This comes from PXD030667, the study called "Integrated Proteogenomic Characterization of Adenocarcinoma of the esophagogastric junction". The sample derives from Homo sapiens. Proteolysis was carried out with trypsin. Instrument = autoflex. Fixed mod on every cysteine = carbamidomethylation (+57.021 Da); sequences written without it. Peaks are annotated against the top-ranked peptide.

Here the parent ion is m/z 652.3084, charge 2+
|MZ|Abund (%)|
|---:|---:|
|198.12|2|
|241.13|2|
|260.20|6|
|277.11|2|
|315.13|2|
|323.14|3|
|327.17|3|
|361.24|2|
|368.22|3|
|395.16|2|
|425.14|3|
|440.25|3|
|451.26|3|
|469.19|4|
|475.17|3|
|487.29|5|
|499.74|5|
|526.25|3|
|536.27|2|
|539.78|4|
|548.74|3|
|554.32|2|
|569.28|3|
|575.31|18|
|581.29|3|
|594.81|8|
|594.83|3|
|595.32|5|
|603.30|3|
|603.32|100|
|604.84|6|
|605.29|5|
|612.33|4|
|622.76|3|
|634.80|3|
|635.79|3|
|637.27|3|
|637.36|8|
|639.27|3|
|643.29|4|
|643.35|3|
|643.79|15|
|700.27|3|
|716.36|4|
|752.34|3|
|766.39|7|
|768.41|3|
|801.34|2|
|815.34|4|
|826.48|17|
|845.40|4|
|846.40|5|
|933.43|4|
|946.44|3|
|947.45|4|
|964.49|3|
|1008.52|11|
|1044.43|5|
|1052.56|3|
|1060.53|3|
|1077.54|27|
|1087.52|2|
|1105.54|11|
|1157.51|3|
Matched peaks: {"p-H3PO4 2+": 603.32, "y9-H3PO4": 1077.54, "p-NH3 2+": 643.79, "y8": 1008.52, "y5": 637.36, "y6": 766.39, "y2": 260.20, "b8": 1044.43, "b7-H3PO4": 845.40, "b6-H3PO4": 716.36, "b3": 425.14, "b3-H3PO4": 327.17, "b8-H3PO4": 946.44, "b9": 1157.51, "y7 2+": 440.25, "b5-H3PO4": 569.28, "b2-H3PO4": 198.12, "y3": 361.24}
Putative peptide: KS[+79.9663]ELEFETLK 99%
Modified residues: phosphorylation on S2
Molecular formula: C55H91N12O22P
Backbone bonds with an ion: 7 of 9
Protein match: WD repeat-containing protein 44 (WDR44, Q5JSH3)
Position in protein: 261-270
Precursor neutral mass: 1302.602 Da